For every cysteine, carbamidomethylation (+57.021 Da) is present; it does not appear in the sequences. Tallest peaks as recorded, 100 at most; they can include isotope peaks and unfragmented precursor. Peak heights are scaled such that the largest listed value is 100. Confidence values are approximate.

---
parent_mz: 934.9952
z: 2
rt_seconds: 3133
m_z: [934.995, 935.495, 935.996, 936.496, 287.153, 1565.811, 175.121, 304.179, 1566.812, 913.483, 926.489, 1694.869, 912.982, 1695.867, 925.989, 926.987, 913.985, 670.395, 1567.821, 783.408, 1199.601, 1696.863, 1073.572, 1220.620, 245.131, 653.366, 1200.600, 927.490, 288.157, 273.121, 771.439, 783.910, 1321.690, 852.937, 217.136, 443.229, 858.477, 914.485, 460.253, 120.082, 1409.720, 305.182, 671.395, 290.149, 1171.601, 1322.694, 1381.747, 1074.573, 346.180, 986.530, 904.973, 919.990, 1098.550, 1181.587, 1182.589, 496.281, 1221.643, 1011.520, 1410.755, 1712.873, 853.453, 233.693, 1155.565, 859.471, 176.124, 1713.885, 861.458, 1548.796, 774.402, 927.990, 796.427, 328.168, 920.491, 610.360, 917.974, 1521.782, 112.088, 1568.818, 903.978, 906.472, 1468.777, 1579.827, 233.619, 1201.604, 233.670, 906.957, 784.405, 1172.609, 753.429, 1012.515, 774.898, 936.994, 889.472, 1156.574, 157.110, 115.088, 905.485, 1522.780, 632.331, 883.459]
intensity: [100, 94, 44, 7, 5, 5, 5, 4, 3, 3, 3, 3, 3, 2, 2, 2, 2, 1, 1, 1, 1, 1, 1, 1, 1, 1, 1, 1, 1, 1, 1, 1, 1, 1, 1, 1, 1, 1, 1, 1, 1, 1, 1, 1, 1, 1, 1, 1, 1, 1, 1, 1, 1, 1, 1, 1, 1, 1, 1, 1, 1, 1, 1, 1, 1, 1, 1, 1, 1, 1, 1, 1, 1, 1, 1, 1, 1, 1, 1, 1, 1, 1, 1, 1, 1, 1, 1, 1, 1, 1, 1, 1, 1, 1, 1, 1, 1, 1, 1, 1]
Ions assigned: 175.121 is y1 +R, 290.149 is y2 +D, 460.253 is y4 +GL, 670.395 is y6 +PI, 771.439 is y7 +T, 858.477 is y8 +S, 986.530 is y9 +Q, 1073.572 is y10 +S, 1220.620 is y11 +F, 1321.690 is y12 +T, 1468.777 is y13 +F, 1565.811 is y14 +P, 783.408 is y14^2, 861.458 is y15^2 +R, 304.179 is b2 +FR, 796.427 is b6, 883.459 is b7 +S, 1011.520 is b8 +Q, 1098.550 is b9 +S, 1199.601 is b10 +T, 1409.720 is b12 +PI, 1579.827 is b14 +GL, 1694.869 is b15 +D, 157.110 is y1-18, 273.121 is y2-17, 443.229 is y4-17, 653.366 is y6-17, 753.429 is y7-18, 1548.796 is y14-17, 774.402 is y14-18^2, 852.937 is y15-17^2, 287.153 is b2-17, 632.331 is b5-17, 1181.587 is b10-18, 1171.601 is a10, 1381.747 is a12, 925.989 is precursor-18^2, 926.489 is precursor-17^2, 934.995 is precursor^2, 217.136 is internal PF-28, 245.131 is internal PF, 328.168 is internal PFT-18, 346.180 is internal PFT, 496.281 is internal PIGLD, 112.088 is immonium R-17, 120.082 is immonium F, 176.124 is y1 M+1, 288.157 is b2-17 M+1, 305.182 is b2 M+1, 671.395 is y6 M+1, 774.898 is y14-18^2 M+1, 783.910 is y14^2 M+1, 784.405 is y14^2 M+2, 926.987 is precursor-17^2 M+1, 927.490 is precursor-17^2 M+2, 927.990 is precursor-17^2 M+3, 935.495 is precursor^2 M+1, 935.996 is precursor^2 M+2, 936.496 is precursor^2 M+3, 1012.515 is b8 M+1, 1074.573 is y10 M+1, 1172.609 is a10 M+1, 1182.589 is b10-18 M+1, 1200.600 is b10 M+1, 1201.604 is b10 M+2, 1322.694 is y12 M+1, 1566.812 is y14 M+1, 1567.821 is y14 M+2, 1568.818 is y14 M+3, 1695.867 is b15 M+1, 1696.863 is b15 M+2
Best match: FRPFTFSQSTPIGLDR (confidence 99%)
Elemental formula: C86H129N23O24
Calculated mass: 1867.9581 Da
Matched intensity: 96%
Bond coverage: 13 of 15
Observed mass: 1867.976 Da

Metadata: The origin of the sample is Homo sapiens. The protease used was trypsin. Fragmented using HCD.